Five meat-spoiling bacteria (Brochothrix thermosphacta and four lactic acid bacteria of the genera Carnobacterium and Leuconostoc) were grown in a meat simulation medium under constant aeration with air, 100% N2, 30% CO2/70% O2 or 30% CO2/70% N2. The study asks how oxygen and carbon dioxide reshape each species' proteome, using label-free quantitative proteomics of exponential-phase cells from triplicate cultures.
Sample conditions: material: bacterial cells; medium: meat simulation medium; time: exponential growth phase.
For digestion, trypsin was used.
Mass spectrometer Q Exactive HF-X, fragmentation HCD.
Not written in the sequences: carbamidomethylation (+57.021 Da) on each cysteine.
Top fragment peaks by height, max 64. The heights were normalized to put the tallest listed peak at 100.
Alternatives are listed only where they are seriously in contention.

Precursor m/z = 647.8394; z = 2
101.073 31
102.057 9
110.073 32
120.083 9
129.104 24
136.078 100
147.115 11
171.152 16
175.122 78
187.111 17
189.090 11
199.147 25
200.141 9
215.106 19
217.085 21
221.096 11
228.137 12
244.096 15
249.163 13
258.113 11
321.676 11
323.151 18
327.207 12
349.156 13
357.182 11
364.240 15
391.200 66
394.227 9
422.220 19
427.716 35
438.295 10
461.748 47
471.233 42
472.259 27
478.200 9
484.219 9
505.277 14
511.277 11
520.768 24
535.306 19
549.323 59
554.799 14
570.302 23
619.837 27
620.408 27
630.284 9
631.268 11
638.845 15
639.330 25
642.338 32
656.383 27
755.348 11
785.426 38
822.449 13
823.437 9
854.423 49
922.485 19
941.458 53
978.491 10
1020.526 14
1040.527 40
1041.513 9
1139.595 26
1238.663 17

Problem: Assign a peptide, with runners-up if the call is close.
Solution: WSVHEAIPAER
Conf.: 99%
Runners-up: none found

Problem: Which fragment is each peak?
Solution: 175.12 = y1 | 472.26 = y4 | 656.38 = y6 | 785.43 = y7 | 922.49 = y8 | 461.75 = y8 2+ | 554.80 = y10 2+ | 639.33 = prec-NH3 2+ | 102.06 = imm E | 110.07 = imm H

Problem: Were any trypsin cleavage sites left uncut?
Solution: No site was missed.

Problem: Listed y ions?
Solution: y1, y4, y6, y7, y8 and y10.

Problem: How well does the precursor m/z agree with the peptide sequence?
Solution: Taking 647.8306 as the calculated m/z, the error equals +13.6 ppm.

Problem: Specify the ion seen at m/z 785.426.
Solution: It is y7 at m/z 785.426: the last 7 residues (EAIPAER), charge 1+.